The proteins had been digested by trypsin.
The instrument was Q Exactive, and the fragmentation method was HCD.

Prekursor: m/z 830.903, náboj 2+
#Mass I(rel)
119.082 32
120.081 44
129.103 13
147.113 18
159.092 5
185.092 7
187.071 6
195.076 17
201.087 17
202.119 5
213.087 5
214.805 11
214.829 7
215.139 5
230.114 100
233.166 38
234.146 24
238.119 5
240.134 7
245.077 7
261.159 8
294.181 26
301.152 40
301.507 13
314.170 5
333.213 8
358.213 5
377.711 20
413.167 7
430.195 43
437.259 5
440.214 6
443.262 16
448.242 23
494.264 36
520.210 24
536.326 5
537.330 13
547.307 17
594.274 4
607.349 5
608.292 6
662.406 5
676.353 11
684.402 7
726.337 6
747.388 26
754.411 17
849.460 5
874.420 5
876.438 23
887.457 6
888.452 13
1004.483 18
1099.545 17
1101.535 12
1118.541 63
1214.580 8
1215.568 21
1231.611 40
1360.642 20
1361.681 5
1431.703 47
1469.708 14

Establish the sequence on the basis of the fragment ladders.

Converting the precursor at m/z 830.903 (2+) to neutral mass gives 1659.791 Da.

y ions, from the C-terminus, starting at water plus a proton (19.018):
y1 147.113: +128.095 = K
y2 234.146: +87.033 = S
y3 333.213: +99.067 = V
y4 448.242: +115.029 = D
y5 547.307: +99.065 = V
y6 676.353: +129.046 = E
y7 747.388: +71.035 = A
y8 876.438: +129.050 = E
y9 1004.483: +128.045 = Q
y10 1118.541: +114.058 = N
y11 1231.611: +113.070 = L/I
y12 1360.642: +129.031 = E
Taking the last y ion from MH+ leaves 300.16 = a gap (residues unknown)

b series, N-terminal end first, starting from the mass of a proton (1.007):
b2 230.114: +229.107 = a gap consistent with Q + T
b3 301.152: +71.038 = A
b4 430.195: +129.043 = E

Reading, N- to C-terminus: <gap 229.107>AELNQEAEVDVSK (unresolved stretches are given as masses). Read L as L or I.

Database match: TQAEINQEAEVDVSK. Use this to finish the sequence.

229.107 = TQ (calculated 229.106)
The whole peptide comes to 1659.795 Da, against 1659.791 measured.

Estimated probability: 99%
Ions assigned:
- 129.103: y1-H2O
- 147.113: y1
- 201.087: AE internal
- 202.119: a2
- 213.087: b2-NH3
- 230.114: b2
- 234.146: y2
- 301.152: b3
- 314.170: AEI internal
- 333.213: y3
- 413.167: b4-NH3
- 430.195: b4
- 448.242: y4
- 547.307: y5
- 676.353: y6
- 747.388: y7
- 876.438: y8
- 1004.483: y9
- 1118.541: y10
- 1214.580: y11-NH3
- 1231.611: y11
- 1360.642: y12
- 1431.703: y13